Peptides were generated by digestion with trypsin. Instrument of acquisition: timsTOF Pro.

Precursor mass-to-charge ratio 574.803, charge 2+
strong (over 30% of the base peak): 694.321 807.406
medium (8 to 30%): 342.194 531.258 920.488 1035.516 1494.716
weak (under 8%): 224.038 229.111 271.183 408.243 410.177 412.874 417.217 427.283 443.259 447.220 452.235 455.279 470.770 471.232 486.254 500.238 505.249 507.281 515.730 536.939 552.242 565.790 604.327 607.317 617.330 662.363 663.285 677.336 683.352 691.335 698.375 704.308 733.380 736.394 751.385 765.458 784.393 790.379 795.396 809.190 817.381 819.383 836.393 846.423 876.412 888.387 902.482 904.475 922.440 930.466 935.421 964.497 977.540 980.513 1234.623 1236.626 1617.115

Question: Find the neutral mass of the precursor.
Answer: M = (m/z − 1.00728) × 2 = 1147.591 Da.

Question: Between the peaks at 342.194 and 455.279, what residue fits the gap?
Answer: The residue matching the gap of 113.085 is leucine or isoleucine (L/I), residue mass 113.084.

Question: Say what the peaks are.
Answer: 417.217 y4, 531.258 y5, 694.321 y6, 807.406 y7, 920.488 y8, 1035.516 y9, 342.194 b3, 455.279 b4, 846.423 b7, 790.379 y7-NH3, 452.235 y8-NH3++, 565.790 p-H2O++

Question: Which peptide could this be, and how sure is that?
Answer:
1) LDILYNNAGR, almost certain

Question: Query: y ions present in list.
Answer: y4, y5, y6, y7, y8 and y9.

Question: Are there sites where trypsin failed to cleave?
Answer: No missed cleavages.